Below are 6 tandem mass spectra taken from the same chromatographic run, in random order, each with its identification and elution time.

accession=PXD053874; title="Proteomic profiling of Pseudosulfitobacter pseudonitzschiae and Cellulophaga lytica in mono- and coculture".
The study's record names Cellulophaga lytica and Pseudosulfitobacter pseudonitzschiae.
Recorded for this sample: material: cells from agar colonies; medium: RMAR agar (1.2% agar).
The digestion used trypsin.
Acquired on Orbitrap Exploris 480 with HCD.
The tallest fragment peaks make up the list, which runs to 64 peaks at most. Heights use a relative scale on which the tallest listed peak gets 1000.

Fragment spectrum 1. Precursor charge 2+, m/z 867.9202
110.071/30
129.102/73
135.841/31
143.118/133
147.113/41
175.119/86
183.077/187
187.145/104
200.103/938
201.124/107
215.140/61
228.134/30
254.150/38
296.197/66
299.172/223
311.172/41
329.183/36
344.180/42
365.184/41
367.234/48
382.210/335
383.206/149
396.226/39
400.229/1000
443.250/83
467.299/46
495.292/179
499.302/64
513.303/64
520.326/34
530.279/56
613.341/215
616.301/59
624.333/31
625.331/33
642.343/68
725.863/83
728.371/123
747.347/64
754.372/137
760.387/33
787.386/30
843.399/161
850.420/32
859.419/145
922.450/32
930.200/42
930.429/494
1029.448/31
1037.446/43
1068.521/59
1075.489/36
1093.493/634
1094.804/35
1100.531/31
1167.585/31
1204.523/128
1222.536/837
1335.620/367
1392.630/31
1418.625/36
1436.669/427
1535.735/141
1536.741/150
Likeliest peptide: AQVTIEYSDDNVPQR, very strong
Labelled peaks: y1 (175.12), y3 (400.23), y4 (499.30), y5 (613.34), y6 (728.37), y7 (843.40), y8 (930.43), y9 (1093.49), y10 (1222.54), y12 (1436.67), y13 (1535.74), b2 (200.10), b3 (299.17), b5 (513.30), b6 (642.34), b12 (1335.62), y3-NH3 (383.21), y9-H2O (1075.49), y10-H2O (1204.52), b2-NH3 (183.08), b4-H2O (382.21), b5-H2O (495.29), b6-H2O (624.33), internal TI-CO (187.15), internal VT (201.12), internal TI (215.14), internal QV (228.13), internal NVP (311.17), internal QVT (329.18), internal TIE (344.18), internal VTIE (443.25), y13 13C (1536.74)
Elution time: 22.3 minutes

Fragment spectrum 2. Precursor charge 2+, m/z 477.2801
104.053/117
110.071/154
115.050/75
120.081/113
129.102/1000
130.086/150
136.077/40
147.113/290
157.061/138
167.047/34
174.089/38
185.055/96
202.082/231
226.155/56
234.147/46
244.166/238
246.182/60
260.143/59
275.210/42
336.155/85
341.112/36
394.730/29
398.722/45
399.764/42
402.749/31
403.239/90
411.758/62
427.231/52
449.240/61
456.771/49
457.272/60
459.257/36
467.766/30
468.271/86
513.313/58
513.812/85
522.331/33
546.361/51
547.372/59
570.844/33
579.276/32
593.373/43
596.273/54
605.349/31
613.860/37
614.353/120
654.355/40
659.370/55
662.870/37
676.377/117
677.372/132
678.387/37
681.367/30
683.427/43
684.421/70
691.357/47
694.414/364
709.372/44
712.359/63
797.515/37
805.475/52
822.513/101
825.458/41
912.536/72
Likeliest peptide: MKTAYIVK, very strong
Labelled peaks: y1 (147.11), y2 (246.18), y4 (522.33), y5 (593.37), y6 (694.41), y7 (822.51), y7++ (411.76), b2 (260.14), y1-H2O (129.10), y1-NH3 (130.09), y7-NH3 (805.48), y7-H2O++ (402.75), b6-NH3 (691.36), precursor-H2O++ (468.27), internal TAY (336.16), internal TAYI (449.24), imm M (104.05), imm Y (136.08)
Elution time: 13.8 minutes

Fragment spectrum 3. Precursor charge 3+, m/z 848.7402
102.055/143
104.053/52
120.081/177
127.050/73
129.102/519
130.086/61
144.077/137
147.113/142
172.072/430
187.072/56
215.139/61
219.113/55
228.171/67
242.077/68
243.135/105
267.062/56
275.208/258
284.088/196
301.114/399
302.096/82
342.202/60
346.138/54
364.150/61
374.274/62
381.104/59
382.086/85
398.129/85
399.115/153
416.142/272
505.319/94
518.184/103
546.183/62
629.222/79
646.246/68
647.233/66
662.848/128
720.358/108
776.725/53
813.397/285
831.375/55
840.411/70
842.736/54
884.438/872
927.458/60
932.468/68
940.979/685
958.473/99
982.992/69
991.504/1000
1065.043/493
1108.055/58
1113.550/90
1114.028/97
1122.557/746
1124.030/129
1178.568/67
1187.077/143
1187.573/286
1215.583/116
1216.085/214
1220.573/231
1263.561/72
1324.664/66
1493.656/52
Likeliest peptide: NGEDFTLAAWDWNRYAEMVKK, very strong
Labelled peaks: y1 (147.11), y2 (275.21), y3 (374.27), y4 (505.32), y10++ (662.85), y11++ (720.36), y12++ (813.40), y14++ (884.44), y15++ (940.98), y16++ (991.50), y17++ (1065.04), y18++ (1122.56), y19++ (1187.08), y20++ (1215.58), b2 (172.07), b3 (301.11), b4 (416.14), y1-H2O (129.10), y1-NH3 (130.09), y13-NH3++ (840.41), y15-NH3++ (932.47), y16-NH3++ (982.99), y18-H2O++ (1113.55), y18-NH3++ (1114.03), y19-NH3++ (1178.57), b3-NH3 (284.09), b4-H2O (398.13), b4-NH3 (399.12), b5-NH3 (546.18), b6-H2O (646.25), b6-NH3 (647.23), a2 (144.08), precursor-H2O+++ (842.74), internal GE (187.07), internal TL (215.14), internal VK (228.17), internal DFT-H2O (346.14), internal DFT (364.15), imm E (102.06), imm M (104.05), imm F (120.08), y19++ 13C (1187.57), y20++ 13C (1216.09)
Elution time: 40.2 minutes

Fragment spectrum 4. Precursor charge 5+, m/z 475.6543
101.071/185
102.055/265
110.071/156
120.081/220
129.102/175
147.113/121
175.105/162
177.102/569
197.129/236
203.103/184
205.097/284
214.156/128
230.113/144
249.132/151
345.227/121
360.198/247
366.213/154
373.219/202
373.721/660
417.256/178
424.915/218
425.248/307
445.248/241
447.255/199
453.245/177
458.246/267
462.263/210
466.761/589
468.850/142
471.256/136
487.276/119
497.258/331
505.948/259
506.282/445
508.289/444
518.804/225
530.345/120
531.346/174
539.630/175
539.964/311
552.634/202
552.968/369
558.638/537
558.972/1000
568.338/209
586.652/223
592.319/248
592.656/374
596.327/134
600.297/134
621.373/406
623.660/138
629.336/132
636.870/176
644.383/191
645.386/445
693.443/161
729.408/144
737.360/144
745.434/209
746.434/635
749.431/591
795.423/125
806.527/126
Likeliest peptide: QLTQETGTGWHVIKAQVHAGGR, very strong
Labelled peaks: y4 (360.20), y5 (497.26), y5++ (249.13), y6 (596.33), y8 (795.42), y9++ (462.26), y10++ (518.80), y11++ (568.34), y12++ (636.87), y12+++ (424.92), y14+++ (505.95), y15+++ (539.63), y16+++ (558.64), y17+++ (592.32), b4 (471.26), b5 (600.30), b4-H2O (453.25), a1 (101.07), a2 (214.16), imm E (102.06), imm H (110.07), y12+++ 13C (425.25), y14+++ 13C (506.28), y15+++ 13C (539.96), y16+++ 13C (558.97), y17+++ 13C (592.66)
Further peaks fit a co-eluting peptide: TTQIYGIR, charge 2, m/z 476.26; its peaks: b2 (203.10), y3 (345.23), y4 (508.29), y5 (621.37), y6 (749.43)
Elution time: 21.0 minutes

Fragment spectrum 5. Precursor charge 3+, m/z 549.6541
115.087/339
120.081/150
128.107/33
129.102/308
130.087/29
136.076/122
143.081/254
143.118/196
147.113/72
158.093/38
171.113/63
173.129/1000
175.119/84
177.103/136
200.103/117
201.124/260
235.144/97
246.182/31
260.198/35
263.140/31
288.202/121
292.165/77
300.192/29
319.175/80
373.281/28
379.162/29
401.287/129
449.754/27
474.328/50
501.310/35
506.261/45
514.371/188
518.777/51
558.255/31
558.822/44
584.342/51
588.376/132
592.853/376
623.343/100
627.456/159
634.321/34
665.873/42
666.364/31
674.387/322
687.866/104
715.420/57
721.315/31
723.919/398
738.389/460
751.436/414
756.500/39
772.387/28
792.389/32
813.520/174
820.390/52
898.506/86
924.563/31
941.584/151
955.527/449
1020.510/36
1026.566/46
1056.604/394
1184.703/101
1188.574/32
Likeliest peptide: SIVYKDQGEILLLR, very strong
Labelled peaks: y1 (175.12), y2 (288.20), y3 (401.29), y4 (514.37), y5 (627.46), y6 (756.50), y7 (813.52), y8 (941.58), y9 (1056.60), y10 (1184.70), y10++ (592.85), y11++ (674.39), y12++ (723.92), b2 (201.12), b3 (300.19), b9 (1020.51), y1-NH3 (158.09), y10-NH3++ (584.34), y11-NH3++ (665.87), a2 (173.13), internal VY-CO (235.14), internal VY (263.14), internal YK (292.17), internal VYKD (506.26), imm Y (136.08)
Further peaks fit a co-eluting peptide: AAGFYNTLLK, charge 2, m/z 549.30; its peaks: b2 (143.08), y1 (147.11), b3 (200.10), y2 (260.20), y3 (373.28), y4 (474.33), y5 (588.38), y6 (751.44), y7 (898.51), y8 (955.53), y9 (1026.57)
Elution time: 31.4 minutes

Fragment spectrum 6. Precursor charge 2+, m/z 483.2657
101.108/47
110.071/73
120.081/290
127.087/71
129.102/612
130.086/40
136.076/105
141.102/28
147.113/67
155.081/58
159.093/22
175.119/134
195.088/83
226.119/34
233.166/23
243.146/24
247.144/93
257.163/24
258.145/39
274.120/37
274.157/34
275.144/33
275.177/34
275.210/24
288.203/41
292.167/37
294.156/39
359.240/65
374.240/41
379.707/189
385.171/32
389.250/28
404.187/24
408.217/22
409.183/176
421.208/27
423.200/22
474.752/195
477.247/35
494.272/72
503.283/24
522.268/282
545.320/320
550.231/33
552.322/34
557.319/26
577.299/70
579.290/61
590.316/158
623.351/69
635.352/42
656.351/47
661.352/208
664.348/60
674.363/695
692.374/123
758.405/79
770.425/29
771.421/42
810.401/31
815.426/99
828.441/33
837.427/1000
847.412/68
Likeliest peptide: KYEWAIR, very strong
Labelled peaks: y1 (175.12), y2 (288.20), y3 (359.24), y4 (545.32), y5 (674.36), y6 (837.43), b2 (292.17), b3 (421.21), y5-H2O (656.35), b2-H2O (274.16), a1 (101.11), precursor-NH3++ (474.75), internal YEWA (550.23), imm Y (136.08), imm W (159.09)
Further peaks fit a co-eluting peptide: GHVDLLGPASEVQK, charge 3, m/z 483.93; its peaks: y1 (147.11), b2 (195.09), b3 (294.16), y3 (374.24), b4 (409.18), y4 (503.28), b5 (522.27), y5 (590.32), b6 (635.35), y6 (661.35), b7 (692.37), y7 (758.41), y8 (815.43)
Elution time: 22.9 minutes